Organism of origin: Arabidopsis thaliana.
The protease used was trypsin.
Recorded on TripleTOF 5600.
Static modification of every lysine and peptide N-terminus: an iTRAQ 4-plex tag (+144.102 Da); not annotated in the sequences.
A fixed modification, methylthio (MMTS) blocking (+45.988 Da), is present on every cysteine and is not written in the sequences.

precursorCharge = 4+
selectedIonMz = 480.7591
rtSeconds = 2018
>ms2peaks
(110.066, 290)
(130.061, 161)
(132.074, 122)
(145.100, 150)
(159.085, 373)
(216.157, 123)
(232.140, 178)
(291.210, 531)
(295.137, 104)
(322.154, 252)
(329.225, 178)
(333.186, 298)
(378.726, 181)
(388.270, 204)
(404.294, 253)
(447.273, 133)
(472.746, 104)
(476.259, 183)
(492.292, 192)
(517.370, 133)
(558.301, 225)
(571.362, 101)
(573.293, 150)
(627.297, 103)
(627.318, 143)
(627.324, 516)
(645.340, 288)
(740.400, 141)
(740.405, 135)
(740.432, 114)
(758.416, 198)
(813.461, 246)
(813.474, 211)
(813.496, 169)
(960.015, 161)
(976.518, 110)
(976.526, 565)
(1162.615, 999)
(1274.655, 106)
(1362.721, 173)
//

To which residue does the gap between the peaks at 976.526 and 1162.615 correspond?
Between the peaks lies a gap of 186.089, matching tryptophan (W), for which the residue mass is 186.079.

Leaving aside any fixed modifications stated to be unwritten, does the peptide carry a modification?
No, nothing to report.

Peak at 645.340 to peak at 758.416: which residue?
The gap is 113.076, which matches leucine or isoleucine (L/I), residue mass 113.084.

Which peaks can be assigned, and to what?
y_1 291.210, y_2 388.270, y_5 2+ 378.726, y_6 813.474, y_7 976.526, y_8 1162.615, y_10 1362.721, b_1 232.140, b_2 333.186, b_4 558.301, b_5 645.340, b_6 758.416, y_8-NH3 2+ 573.293, b_5-H2O 627.324, b_6-H2O 740.405, precursor-H2O 4+ 476.259

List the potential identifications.
STPQSIWYGPDRPK
Confidence in the match: secure, 99%

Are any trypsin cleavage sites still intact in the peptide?
Missed sites: 0.

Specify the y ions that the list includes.
y1, y2, y5, y6, y7, y8 and y10.

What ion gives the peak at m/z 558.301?
m/z 558.301 is identified as b_4, representing the first 4 residues (STPQ), charge 1+.